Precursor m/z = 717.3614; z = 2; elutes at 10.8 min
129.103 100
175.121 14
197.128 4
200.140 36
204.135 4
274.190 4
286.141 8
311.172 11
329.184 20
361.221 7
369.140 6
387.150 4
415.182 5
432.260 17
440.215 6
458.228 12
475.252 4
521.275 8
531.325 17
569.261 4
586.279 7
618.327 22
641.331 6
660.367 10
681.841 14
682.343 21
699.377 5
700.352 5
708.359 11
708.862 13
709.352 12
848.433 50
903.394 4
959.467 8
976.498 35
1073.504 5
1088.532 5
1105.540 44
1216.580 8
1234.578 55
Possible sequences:
* AKEEQMGEVASVR [99%]
Chemical formula: C58H100N18O22S
Calculated mass: 1432.6980 Da
Precursor error: +7.1 ppm
Matched intensity: 71%
Bond coverage: 11 of 12
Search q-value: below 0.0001
Precursor neutral mass: 1432.708 Da
Fragment ions: 175.121 -> y1 | 200.140 -> b2 | 274.190 -> y2 | 286.141 -> internal-GEV | 311.172 -> b3-H2O | 329.184 -> b3 | 361.221 -> y3 | 432.260 -> y4 | 440.215 -> b4-H2O | 458.228 -> b4 | 531.325 -> y5 | 569.261 -> b5-NH3 | 586.279 -> b5 | 660.367 -> y6 | 681.841 -> y12^2+ | 682.343 -> y12^2+ M+1 | 699.377 -> y7-H2O | 708.359 -> precursor-H2O^2+ | 708.862 -> precursor-H2O^2+ M+1 | 848.433 -> y8 | 903.394 -> b8 | 959.467 -> y9-NH3 | 976.498 -> y9 | 1073.504 -> b10 | 1105.540 -> y10 | 1216.580 -> y11-H2O | 1234.578 -> y11

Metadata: Biological source: Acididesulfobacillus acetoxydans. Digestion protease: trypsin. Instrument = Orbitrap Exploris 480; fragmentation = HCD.